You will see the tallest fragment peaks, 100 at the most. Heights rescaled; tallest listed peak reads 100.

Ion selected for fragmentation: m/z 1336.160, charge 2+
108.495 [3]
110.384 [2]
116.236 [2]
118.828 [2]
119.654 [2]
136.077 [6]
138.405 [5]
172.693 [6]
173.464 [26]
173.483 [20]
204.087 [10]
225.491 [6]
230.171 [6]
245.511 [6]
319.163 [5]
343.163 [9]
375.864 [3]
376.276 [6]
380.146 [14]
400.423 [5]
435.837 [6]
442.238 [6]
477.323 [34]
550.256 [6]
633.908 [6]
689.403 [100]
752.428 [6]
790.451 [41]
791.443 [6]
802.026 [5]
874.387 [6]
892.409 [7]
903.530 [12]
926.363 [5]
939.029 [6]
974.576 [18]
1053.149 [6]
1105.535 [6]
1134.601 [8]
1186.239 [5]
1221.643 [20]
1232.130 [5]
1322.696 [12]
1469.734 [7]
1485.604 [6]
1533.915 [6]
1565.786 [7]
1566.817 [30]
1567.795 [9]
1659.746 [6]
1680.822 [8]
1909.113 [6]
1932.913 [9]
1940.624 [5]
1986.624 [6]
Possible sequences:
  YTDVAGVDAVNPFTSC(cam)ALTPDTK(tmt) (confidence 0.99)
Calculated mass: 2670.3050 Da; Bonds covered: 15 of 22; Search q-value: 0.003; Precursor neutral mass: 2670.305 Da; Residues the ladder does not order: Y1-D3, V4-A5, G6-A9, P20-D21
Fragment ions: {"136.077": "Y immonium", "230.171": "intact tag", "343.163": "int(DVAG)", "376.276": "y1", "380.146": "b3", "477.323": "y2", "550.256": "b5", "689.403": "y4", "790.451": "y5", "874.387": "b9-18", "892.409": "b9", "903.530": "y6", "974.576": "y7", "1105.535": "b11", "1134.601": "y8", "1221.643": "y9", "1322.696": "y10", "1469.734": "y11", "1566.817": "y12", "1680.822": "y13"}

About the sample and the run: Taxonomy: Chlamydomonas reinhardtii. Experimental condition: material: extracellular vesicles from culture medium. Proteolysis was carried out with trypsin. Data were collected with HCD fragmentation on Orbitrap Fusion.